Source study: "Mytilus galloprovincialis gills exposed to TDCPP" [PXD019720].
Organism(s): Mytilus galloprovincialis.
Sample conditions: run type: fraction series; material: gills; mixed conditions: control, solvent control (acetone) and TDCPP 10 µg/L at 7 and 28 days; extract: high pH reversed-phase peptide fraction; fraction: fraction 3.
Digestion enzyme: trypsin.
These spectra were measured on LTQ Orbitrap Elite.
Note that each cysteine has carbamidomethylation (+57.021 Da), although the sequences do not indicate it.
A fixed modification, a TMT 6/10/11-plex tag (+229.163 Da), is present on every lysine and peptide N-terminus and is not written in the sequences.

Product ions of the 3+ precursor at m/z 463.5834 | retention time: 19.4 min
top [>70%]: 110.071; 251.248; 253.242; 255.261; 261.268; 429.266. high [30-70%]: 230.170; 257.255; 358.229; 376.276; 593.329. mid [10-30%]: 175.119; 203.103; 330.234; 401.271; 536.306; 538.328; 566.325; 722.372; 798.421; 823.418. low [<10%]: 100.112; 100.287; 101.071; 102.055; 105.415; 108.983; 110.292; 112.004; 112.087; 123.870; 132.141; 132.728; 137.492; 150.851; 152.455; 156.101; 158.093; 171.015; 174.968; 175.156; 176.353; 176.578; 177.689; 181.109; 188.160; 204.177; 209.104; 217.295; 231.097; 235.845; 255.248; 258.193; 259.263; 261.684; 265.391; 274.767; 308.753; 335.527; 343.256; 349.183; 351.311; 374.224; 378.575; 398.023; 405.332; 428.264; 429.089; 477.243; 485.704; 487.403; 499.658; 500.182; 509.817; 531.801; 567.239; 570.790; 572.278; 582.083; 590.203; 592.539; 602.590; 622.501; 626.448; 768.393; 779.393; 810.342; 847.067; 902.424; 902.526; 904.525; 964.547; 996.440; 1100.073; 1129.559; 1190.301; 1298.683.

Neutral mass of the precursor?
It is 1387.728 Da, since (m/z − 1.00728) × 3 gives that value.

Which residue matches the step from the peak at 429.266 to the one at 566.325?
The peaks are 137.059 apart, matching histidine (H) with residue mass 137.059.

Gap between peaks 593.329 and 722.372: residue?
Spacing 129.043 -> glutamate (E), residue mass 129.043.

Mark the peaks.
- y1, 376.276
- y2, 536.306
- y3, 593.329
- y4, 722.372
- y5, 823.418
- b1, 358.229
- b2, 429.266
- b3, 566.325
- b5-NH3, 779.393
- b7-NH3, 996.440
- a1, 330.234
- a2, 401.271
- a3, 538.328
- immonium Q, 101.071
- immonium E, 102.055
- immonium H, 110.071
- intact tag, 230.170

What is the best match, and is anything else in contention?
QAHTEGCK
Conf.: 0.99

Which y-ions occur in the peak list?
y1, y2, y3, y4 and y5.

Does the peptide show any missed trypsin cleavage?
Missed sites: 0.

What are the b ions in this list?
b1, b2 and b3.

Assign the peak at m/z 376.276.
Ion: y1. m/z: 376.276. Corresponds to the last residue (K), charge 1+.